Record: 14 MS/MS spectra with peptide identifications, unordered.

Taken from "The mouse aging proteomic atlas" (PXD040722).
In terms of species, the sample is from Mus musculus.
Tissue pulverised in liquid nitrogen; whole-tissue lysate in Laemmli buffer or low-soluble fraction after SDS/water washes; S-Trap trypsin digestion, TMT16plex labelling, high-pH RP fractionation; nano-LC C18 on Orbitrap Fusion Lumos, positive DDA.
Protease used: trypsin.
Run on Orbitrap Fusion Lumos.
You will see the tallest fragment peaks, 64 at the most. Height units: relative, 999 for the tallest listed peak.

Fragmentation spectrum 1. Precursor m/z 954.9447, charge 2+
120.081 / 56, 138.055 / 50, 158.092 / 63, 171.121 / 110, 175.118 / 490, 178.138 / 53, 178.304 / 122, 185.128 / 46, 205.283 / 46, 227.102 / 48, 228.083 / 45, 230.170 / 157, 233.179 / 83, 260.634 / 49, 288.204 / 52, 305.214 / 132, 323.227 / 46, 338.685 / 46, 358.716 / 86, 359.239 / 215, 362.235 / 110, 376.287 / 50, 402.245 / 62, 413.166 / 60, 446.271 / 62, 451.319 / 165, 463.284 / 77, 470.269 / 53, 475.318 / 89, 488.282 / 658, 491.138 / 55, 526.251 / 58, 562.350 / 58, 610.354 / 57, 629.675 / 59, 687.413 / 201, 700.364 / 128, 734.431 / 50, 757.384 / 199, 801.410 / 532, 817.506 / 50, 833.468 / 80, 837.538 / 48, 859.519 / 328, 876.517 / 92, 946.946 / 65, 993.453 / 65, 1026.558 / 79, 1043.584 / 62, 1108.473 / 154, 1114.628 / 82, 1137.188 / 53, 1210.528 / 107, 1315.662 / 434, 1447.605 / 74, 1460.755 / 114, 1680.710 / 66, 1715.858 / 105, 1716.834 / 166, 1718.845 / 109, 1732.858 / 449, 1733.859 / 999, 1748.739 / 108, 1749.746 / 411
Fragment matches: 175.118 y1; 288.204 y2; 359.239 y3; 488.282 y4; 700.364 y6; 801.410 y7; 362.235 b1; 463.284 b2; 610.354 b3; 993.453 b6; 1108.473 b7; 158.092 y1-17; 470.269 y4-18; 413.166 int PDEA; 526.251 int PDEAI; 120.081 imm. F; 305.214 intact tag
Candidate sequences: {"[+304.2071]-GTFC[+45.9877]SFDTPDEAIR": "probable"}
Protein: 4-aminobutyrate aminotransferase, mitochondrial (Abat, P61922)
Measured neutral mass: 1907.875 Da

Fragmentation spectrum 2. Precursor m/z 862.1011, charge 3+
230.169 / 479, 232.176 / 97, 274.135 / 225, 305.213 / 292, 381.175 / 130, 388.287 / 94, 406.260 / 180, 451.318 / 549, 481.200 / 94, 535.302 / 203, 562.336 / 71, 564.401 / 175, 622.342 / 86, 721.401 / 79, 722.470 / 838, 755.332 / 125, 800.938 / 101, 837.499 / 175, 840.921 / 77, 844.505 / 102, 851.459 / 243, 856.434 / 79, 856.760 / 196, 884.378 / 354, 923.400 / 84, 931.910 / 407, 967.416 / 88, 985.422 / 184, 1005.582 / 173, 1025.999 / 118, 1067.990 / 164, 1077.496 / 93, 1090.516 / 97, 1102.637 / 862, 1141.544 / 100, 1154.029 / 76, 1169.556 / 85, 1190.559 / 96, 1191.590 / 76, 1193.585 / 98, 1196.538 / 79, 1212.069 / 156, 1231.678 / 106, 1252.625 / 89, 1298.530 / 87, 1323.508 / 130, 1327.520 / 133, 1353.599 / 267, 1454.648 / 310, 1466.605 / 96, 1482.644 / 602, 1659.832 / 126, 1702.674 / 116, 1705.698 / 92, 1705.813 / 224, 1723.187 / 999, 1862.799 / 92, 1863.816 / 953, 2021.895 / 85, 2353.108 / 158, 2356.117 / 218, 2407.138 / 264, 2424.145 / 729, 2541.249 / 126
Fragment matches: 451.318 y1; 564.401 y2; 722.470 y4; 837.499 y5; 1005.582 y7; 1102.637 y8; 1231.678 y9; 406.260 b1; 535.302 b2; 755.332 b4; 884.378 b5; 985.422 b6; 1353.599 b9; 1482.644 b10; 1862.799 b14; 931.910 b14^2; 967.416 b6-18; 923.400 b14-17^2; 1454.648 a10; 381.175 int PPAD; 305.213 intact tag
Candidate sequences: {"[+304.2071]-TEC[+45.9877]AETPRDEPPADGTLK[+304.2071]": "probable"}
Protein: Serine/threonine-protein phosphatase 5 (Ppp5c, Q60676)
Measured neutral mass: 2583.281 Da

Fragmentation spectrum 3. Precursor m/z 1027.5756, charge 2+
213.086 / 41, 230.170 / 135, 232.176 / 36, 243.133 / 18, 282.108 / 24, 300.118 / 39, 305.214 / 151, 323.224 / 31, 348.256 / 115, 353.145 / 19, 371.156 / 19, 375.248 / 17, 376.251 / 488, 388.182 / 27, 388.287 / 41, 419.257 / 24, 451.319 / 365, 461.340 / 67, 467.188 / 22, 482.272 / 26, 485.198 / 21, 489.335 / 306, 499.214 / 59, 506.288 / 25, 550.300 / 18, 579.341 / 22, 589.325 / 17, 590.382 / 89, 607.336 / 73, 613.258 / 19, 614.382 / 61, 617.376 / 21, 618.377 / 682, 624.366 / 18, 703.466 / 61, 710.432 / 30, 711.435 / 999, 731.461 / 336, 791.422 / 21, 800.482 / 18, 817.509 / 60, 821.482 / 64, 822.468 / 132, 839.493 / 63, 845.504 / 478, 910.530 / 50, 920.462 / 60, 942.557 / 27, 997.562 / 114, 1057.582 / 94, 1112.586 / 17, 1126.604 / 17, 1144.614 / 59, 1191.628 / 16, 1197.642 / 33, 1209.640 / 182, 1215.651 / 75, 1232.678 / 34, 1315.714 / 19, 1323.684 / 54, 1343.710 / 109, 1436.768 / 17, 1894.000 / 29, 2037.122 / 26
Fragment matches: 451.319 y1; 614.382 y2; 711.435 y3; 839.493 y4; 910.530 y5; 997.562 y6; 1112.586 y7; 1209.640 y8; 1323.684 y9; 1436.768 y10; 376.251 b1; 489.335 b2; 618.377 b3; 731.461 b4; 845.504 b5; 942.557 b6; 1057.582 b7; 1144.614 b8; 1215.651 b9; 1343.710 b10; 821.482 y4-18; 822.468 y4-17; 1191.628 y8-18; 1126.604 b8-18; 1197.642 b9-18; 348.256 a1; 461.340 a2; 590.382 a3; 703.466 a4; 817.509 a5; 1315.714 a10; 213.086 int PD; 243.133 int IE; 282.108 int PDS-18; 300.118 int PDS; 371.156 int PDSA; 499.214 int PDSAQ; 305.214 intact tag
Candidate sequences: {"[TMTpro]-AIEINPDSAQPYK[TMTpro]": "confident"}
Share of listed intensity explained: 87%
Protein: Hsc70-interacting protein (St13, Q99L47)
Measured neutral mass: 2053.137 Da
Residues whose order the peaks leave open: none

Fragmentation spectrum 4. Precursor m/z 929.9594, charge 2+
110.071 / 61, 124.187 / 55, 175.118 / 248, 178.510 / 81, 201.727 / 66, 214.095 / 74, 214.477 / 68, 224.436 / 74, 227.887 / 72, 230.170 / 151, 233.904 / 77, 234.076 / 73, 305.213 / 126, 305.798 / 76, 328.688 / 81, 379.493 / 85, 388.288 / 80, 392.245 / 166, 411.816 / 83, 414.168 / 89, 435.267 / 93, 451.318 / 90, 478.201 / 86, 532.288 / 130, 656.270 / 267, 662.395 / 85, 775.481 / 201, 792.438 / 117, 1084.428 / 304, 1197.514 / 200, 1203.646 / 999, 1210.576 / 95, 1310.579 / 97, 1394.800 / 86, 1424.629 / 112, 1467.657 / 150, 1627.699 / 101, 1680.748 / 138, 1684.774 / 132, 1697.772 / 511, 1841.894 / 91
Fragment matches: 175.118 y1; 435.267 y3; 662.395 y5; 775.481 y6; 1203.646 y10; 1467.657 y12; 392.245 b1; 656.270 b3; 1084.428 b7; 1197.514 b8; 1310.579 b9; 1424.629 b10; 1684.774 b12; 532.288 y4-17; 305.213 intact tag
Candidate sequences: {"[+304.2071]-SC[+45.9877]DGNQELLNFLR": "probable"}
Protein: Tyrosine-protein kinase BAZ1B (Baz1b, Q9Z277)
Measured neutral mass: 1857.904 Da

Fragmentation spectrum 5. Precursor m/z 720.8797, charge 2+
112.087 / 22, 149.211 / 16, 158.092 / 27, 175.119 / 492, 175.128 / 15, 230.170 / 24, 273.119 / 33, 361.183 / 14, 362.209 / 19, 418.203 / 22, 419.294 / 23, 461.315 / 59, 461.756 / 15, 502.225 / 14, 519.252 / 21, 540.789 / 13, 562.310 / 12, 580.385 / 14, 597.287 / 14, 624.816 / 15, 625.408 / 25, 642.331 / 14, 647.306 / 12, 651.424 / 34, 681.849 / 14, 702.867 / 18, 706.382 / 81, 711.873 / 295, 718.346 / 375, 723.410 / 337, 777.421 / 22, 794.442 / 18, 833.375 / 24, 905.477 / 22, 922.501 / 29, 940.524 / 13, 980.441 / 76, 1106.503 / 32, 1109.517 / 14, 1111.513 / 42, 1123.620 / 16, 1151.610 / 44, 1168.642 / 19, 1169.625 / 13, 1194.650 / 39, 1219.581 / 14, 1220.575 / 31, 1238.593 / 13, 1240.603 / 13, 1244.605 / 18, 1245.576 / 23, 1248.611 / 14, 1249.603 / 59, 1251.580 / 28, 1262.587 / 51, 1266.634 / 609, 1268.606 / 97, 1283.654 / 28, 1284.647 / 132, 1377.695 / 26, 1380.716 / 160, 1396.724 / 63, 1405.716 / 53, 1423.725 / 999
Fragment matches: 175.119 y1; 361.183 y3; 418.203 y4; 519.252 y5; 647.306 y6; 718.346 y7; 833.375 y8; 980.441 y9; 461.315 b1; 723.410 b3; 794.442 b4; 922.501 b5; 461.756 b5^2; 540.789 b7^2; 1151.610 b8; 1266.634 b9; 158.092 y1-17; 273.119 y2-17; 502.225 y5-17; 706.382 b3-17; 777.421 b4-17; 905.477 b5-17; 1249.603 b9-17; 624.816 b9-18^2; 580.385 a2; 1123.620 a8; 711.873 precursor-18^2; 112.087 imm. R-17
Candidate sequences: {"[TMTpro]-RFDAQTGADR": "confident"}
Share of listed intensity explained: 56%
Protein: 26S proteasome regulatory subunit 6B (Psmc4, P54775)
Measured neutral mass: 1439.745 Da
Residues whose order the peaks leave open: none

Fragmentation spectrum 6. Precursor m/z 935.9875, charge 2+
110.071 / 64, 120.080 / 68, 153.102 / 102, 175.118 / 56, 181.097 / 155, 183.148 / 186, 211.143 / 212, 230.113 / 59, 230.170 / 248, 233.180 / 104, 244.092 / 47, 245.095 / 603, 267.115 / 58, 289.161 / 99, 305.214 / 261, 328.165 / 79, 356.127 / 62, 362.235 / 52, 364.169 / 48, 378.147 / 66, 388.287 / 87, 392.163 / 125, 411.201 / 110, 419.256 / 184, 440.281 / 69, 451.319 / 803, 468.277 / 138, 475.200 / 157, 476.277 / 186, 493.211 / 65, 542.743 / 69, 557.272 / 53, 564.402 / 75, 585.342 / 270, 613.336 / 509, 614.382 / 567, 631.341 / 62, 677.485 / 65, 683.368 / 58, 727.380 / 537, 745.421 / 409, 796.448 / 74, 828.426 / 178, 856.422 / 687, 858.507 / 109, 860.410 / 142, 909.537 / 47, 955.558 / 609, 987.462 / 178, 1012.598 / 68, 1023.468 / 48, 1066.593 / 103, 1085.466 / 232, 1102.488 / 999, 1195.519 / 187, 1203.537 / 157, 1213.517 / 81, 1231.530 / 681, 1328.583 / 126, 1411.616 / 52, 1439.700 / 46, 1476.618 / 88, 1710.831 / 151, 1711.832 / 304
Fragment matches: 175.118 y1; 289.161 y2; 362.235 b1; 683.368 b4; 796.448 b5; 909.537 b6; 305.214 intact tag
Candidate sequences: {"[TMTpro]-GASYLLMGQVEENR": "probable"}
Share of listed intensity explained: 5%
Protein: Procollagen C-endopeptidase enhancer 1 (Pcolce, Q61398)
Measured neutral mass: 1869.960 Da
Residues whose order the peaks leave open: A2-Y4, M7-E12

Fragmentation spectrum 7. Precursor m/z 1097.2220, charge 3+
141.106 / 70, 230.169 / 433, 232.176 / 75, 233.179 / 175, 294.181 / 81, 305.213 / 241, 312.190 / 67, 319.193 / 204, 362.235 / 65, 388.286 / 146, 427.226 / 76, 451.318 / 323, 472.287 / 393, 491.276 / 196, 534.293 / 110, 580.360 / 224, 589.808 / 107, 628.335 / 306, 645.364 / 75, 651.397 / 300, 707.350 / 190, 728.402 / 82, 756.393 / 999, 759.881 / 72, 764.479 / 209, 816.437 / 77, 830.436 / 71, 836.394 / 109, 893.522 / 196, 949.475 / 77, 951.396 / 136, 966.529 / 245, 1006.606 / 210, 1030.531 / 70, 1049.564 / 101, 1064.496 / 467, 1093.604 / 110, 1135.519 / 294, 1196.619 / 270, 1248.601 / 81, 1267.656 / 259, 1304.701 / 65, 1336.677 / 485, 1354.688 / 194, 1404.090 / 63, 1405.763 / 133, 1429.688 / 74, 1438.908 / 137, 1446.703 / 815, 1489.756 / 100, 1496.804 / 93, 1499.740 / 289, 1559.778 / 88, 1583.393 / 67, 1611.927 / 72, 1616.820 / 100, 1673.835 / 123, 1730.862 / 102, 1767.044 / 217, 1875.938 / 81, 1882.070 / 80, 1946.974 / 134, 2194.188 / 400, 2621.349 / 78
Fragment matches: 472.287 y4; 951.396 y8; 1135.519 y10; 1248.601 y11; 1446.703 y13; 1559.778 y14; 1673.835 y15; 491.276 b2; 628.335 b3; 756.393 b4; 427.226 b5^2; 966.529 b6; 534.293 b7^2; 1196.619 b8; 1267.656 b9; 1354.688 b10; 1616.820 b12; 1730.862 b13; 1429.688 y13-17; 1049.564 b7-18; 589.808 b8-18^2; 1336.677 b10-18; 1499.740 b11-18; 728.402 a4; 294.181 int PLT-18; 312.190 int PLT; 305.213 intact tag
Candidate sequences: {"[+304.2071]-ADHQPLTEASYVNLPTIALC[+45.9877]NTDSPLR": "probable"}
Protein: Small ribosomal subunit protein uS2 (Rpsa, P14206)
Measured neutral mass: 3288.644 Da

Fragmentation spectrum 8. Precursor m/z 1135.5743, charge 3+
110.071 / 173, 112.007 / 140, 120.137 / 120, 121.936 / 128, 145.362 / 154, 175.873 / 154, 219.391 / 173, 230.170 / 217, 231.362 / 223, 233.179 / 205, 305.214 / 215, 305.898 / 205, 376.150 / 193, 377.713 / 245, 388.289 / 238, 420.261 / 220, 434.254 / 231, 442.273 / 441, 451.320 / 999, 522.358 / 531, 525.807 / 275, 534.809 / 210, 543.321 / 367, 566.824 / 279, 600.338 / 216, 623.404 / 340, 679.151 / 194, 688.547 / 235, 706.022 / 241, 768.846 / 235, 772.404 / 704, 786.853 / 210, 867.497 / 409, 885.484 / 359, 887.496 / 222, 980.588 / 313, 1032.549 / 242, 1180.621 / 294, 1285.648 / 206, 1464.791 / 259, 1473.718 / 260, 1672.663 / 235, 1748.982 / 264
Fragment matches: 451.320 y1; 522.358 y2; 623.404 y3; 772.404 y4; 885.484 y5; 1032.549 y6; 442.273 b1; 543.321 b2; 600.338 b3; 377.713 b5^2; 867.497 b6; 434.254 b6^2; 980.588 b7; 1473.718 y26-17^2; 110.071 imm. H; 305.214 intact tag
Candidate sequences: {"[+304.2071]-HTGPGILSM[+15.9949]ANAGPNTNGSQFFIC[+45.9877]TAK[+304.2071]": "probable"}
Protein: Peptidyl-prolyl cis-trans isomerase A (Ppia, P17742)
Measured neutral mass: 3403.701 Da

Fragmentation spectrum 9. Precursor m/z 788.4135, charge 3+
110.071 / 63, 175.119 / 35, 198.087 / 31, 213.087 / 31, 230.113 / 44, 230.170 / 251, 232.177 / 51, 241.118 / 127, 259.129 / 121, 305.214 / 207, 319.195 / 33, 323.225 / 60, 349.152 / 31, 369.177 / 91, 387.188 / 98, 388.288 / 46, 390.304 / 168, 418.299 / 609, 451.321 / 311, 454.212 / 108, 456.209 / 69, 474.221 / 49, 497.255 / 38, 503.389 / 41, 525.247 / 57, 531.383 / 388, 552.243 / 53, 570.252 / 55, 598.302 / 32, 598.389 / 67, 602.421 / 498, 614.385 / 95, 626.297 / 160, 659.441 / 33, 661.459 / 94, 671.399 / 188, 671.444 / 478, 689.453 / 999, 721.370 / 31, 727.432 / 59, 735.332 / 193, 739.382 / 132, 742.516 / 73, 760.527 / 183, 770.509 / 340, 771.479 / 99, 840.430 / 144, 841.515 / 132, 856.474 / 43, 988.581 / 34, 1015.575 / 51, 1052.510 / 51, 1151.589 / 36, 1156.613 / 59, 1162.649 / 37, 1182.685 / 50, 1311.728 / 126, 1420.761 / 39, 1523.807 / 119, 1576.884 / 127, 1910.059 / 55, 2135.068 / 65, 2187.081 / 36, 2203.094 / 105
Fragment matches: 451.321 y1; 598.389 y2; 727.432 y3; 856.474 y4; 1182.685 y7; 1311.728 y8; 1523.807 y10; 454.212 b1; 525.247 b2; 626.297 b3; 739.382 b4; 840.430 b5; 1052.510 b7; 721.370 b4-18; 497.255 a2; 598.302 a3; 305.214 intact tag
Candidate sequences: {"[+304.2071]-C[+45.9877]ATITPDEARVEEFK[+304.2071]": "probable"}
Protein: Isocitrate dehydrogenase [NADP], mitochondrial (Idh2, P54071)
Measured neutral mass: 2362.219 Da

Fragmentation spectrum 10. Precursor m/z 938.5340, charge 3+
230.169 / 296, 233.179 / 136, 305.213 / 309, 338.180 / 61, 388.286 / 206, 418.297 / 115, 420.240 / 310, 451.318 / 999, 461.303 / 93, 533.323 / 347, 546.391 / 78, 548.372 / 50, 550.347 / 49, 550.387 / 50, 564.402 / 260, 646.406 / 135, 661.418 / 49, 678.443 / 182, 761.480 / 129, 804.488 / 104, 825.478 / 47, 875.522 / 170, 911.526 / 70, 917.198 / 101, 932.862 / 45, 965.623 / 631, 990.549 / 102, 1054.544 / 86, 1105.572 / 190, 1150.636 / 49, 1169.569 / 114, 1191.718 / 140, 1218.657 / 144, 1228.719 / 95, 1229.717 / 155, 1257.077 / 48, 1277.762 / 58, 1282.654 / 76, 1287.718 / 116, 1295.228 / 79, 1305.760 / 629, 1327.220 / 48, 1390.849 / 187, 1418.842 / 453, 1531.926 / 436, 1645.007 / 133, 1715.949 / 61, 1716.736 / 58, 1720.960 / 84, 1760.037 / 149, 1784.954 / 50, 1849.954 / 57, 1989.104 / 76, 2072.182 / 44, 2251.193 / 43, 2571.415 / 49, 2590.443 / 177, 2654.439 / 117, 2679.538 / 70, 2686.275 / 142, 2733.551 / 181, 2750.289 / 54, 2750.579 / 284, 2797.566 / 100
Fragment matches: 451.318 y1; 564.402 y2; 678.443 y3; 825.478 y4; 1054.544 y6; 1169.569 y7; 1282.654 y8; 420.240 b1; 533.323 b2; 965.623 b3; 1191.718 b5; 1305.760 b6; 1418.842 b7; 1531.926 b8; 1645.007 b9; 1760.037 b10; 1989.104 b12; 546.391 y2-18; 661.418 y3-17; 761.480 y4-64; 875.522 y5-64; 990.549 y6-64; 1105.572 y7-64; 1218.657 y8-64; 1784.954 y13-64; 1277.762 a6; 1390.849 a7; 917.198 precursor-64^3; 932.862 precursor-17^3; 305.213 intact tag
Candidate sequences: {"[TMTpro]-DLK[TMTpro]PENILLDDNM[Oxidation]NIK[TMTpro]": "confident"}
Share of listed intensity explained: 66%
Protein: Phosphorylase b kinase gamma catalytic chain, skeletal muscle/heart isoform (Phkg1, P07934)
Measured neutral mass: 2812.580 Da
Residues whose order the peaks leave open: P4-E5, D11-N12

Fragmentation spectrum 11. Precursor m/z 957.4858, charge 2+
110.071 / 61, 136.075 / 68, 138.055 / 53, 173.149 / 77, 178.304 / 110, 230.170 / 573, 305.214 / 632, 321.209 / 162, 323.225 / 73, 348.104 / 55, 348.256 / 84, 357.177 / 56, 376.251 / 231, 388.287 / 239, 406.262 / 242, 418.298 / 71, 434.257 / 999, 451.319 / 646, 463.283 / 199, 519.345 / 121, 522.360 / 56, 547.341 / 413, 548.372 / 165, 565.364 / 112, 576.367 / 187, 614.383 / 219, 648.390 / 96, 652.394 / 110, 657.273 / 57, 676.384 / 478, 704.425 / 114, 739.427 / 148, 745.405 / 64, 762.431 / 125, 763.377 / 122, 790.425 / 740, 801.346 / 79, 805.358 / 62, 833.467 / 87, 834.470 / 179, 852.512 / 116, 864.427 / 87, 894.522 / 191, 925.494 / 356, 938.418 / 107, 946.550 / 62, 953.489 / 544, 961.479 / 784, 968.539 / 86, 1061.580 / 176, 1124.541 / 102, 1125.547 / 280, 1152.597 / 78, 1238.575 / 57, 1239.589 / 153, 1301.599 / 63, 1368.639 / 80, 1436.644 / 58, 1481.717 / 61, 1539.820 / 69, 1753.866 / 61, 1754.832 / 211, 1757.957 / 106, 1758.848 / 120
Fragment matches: 451.319 y1; 614.383 y2; 763.377 y3; 864.427 y4; 961.479 y5; 1124.541 y6; 1238.575 y7; 434.257 b1; 547.341 b2; 676.384 b3; 790.425 b4; 953.489 b5; 406.262 a1; 519.345 a2; 648.390 a3; 762.431 a4; 925.494 a5; 348.104 int PTC[+45.9877]; 357.177 int IEN; 136.075 imm. Y; 305.214 intact tag
Candidate sequences: {"[+304.2071]-EIENYPTC[+45.9877]YK[+304.2071]": "probable"}
Protein: Gamma-soluble NSF attachment protein (Napg, Q9CWZ7)
Measured neutral mass: 1912.957 Da

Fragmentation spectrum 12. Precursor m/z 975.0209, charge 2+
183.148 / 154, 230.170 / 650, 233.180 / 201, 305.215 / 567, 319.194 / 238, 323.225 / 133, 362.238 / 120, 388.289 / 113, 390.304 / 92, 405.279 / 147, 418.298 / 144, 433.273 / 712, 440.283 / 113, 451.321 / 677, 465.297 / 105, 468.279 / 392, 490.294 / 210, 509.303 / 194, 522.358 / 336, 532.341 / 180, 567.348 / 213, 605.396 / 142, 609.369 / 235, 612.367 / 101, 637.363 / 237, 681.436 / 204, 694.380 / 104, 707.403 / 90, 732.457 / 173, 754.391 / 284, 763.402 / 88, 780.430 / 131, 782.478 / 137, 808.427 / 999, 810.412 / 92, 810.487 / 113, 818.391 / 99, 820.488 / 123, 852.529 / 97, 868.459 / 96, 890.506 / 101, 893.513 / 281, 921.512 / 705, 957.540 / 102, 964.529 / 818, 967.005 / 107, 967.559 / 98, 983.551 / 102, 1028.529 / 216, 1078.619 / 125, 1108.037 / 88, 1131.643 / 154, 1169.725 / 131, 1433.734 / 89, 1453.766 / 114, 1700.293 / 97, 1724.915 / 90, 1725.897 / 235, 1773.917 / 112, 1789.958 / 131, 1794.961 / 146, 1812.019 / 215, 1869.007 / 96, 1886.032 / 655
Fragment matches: 451.321 y1; 522.358 y2; 818.391 y4; 1028.529 y6; 433.273 b1; 490.294 b2; 637.363 b3; 694.380 b4; 808.427 b5; 921.512 b6; 1131.643 b8; 605.396 y3-64; 754.391 y4-64; 964.529 y6-64; 405.279 a1; 609.369 a3; 780.430 a5; 893.513 a6; 305.215 intact tag
Candidate sequences: {"[+304.2071]-QGFGNLPIC[+45.9877]M[+15.9949]AK[+304.2071]": "probable"}
Measured neutral mass: 1948.027 Da

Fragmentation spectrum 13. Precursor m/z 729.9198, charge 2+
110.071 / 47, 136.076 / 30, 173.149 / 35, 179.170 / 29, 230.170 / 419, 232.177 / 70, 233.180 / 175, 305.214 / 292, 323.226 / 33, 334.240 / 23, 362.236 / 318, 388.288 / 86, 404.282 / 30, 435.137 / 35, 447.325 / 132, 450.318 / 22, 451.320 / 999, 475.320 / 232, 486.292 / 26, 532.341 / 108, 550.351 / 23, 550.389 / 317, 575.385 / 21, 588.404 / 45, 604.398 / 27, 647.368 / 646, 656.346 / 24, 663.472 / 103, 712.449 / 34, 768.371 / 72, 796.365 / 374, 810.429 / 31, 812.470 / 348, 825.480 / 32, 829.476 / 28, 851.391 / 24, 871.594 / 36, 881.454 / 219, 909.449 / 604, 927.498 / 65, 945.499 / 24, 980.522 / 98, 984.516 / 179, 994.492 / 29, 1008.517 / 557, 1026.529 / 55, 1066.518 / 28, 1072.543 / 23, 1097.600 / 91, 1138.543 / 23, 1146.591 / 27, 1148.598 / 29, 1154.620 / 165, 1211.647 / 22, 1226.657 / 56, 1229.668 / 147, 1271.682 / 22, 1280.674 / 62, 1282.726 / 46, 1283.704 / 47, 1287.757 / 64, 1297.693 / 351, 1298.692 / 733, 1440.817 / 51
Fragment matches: 451.320 y1; 550.389 y2; 663.472 y3; 812.470 y4; 927.498 y5; 984.516 y6; 1097.600 y7; 362.236 b1; 475.320 b2; 532.341 b3; 647.368 b4; 796.365 b5; 909.449 b6; 1008.517 b7; 334.240 a1; 447.325 a2; 768.371 a5; 881.454 a6; 980.522 a7; 435.137 int LGDC[+45.9877]; 305.214 intact tag
Candidate sequences: {"[+304.2071]-GLGDC[+45.9877]LVK[+304.2071]": "probable"}
Protein: ADP/ATP translocase 2 (Slc25a5, P51881)
Measured neutral mass: 1457.825 Da

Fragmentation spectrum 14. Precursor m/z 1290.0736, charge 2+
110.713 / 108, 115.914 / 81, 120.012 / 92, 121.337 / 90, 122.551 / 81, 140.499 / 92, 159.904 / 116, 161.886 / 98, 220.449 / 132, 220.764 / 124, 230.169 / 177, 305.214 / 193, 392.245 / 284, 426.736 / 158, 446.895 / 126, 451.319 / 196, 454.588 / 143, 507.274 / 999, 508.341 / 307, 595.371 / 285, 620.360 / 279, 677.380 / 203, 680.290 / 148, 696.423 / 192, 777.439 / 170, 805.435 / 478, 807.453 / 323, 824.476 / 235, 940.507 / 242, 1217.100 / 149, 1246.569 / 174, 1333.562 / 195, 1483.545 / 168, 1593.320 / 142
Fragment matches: 451.319 y1; 508.341 y2; 595.371 y3; 696.423 y4; 824.476 y5; 1246.569 y9; 392.245 b1; 507.274 b2; 620.360 b3; 677.380 b4; 805.435 b5; 1333.562 b9; 807.453 y5-17; 777.439 a5; 305.214 intact tag
Candidate sequences: {"[+304.2071]-SDIGQYTC[+45.9877]DC[+45.9877]GTDQTSGK[+304.2071]": "probable"}
Protein: Titin (Ttn, A2ASS6)
Measured neutral mass: 2578.133 Da